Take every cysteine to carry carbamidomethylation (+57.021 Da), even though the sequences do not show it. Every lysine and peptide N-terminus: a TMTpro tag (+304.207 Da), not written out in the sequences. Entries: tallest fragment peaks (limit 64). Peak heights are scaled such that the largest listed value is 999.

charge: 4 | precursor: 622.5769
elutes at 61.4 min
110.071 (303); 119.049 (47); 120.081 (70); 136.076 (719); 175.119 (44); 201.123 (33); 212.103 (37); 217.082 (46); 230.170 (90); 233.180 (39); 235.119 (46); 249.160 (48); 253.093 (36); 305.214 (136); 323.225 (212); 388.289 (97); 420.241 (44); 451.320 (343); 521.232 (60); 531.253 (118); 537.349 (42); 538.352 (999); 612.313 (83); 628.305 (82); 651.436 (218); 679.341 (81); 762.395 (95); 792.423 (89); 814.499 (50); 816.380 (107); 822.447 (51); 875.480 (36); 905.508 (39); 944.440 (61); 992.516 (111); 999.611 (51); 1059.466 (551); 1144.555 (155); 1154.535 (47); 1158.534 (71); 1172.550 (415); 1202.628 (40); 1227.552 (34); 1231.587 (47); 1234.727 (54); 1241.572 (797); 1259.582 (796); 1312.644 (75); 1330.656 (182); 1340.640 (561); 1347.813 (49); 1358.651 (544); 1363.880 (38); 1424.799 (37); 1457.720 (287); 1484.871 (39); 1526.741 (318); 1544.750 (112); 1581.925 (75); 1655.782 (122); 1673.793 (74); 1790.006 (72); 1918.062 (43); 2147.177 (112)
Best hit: HDSGDQDISVVSEYISK [99%]
PTMs: only the fixed ones | Chemical formula: C95[13C]14H173N23[15N]4O38 | Calculated monoisotopic mass: 2486.2786 Da | Precursor error: -0.0 ppm | Matched intensity: 77% | Cleavages seen: 12 of 16 | Species: Rattus norvegicus
Fragment ions: 110.07 = imm(H) | 136.08 = imm(Y) | 201.12 = int. IS | 217.08 = int. SE | 305.21 = tag ion | 451.32 = y1 | 521.23 = b7-H2O++ | 538.35 = y2 | 651.44 = y3 | 814.50 = y4 | 816.38 = b5 | 944.44 = b6 | 1059.47 = b7 | 1144.56 = a8 | 1154.54 = b8-H2O | 1172.55 = b8 | 1231.59 = a9 | 1241.57 = b9-H2O | 1259.58 = b9 | 1330.66 = a10 | 1340.64 = b10-H2O | 1358.65 = b10 | 1457.72 = b11 | 1526.74 = b12-H2O | 1544.75 = b12 | 1655.78 = b13-H2O | 1673.79 = b13

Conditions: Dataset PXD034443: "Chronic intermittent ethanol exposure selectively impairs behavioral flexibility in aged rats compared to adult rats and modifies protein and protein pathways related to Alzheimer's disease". The origin of the sample is Rattus norvegicus. Conditions of this sample: material: hippocampus; time: young adult (8 weeks old at start); tmt mix: ethanol gavage and water gavage rats; fraction: 18. Proteolytic enzyme: trypsin. For these measurements the instrument was Q Exactive HF.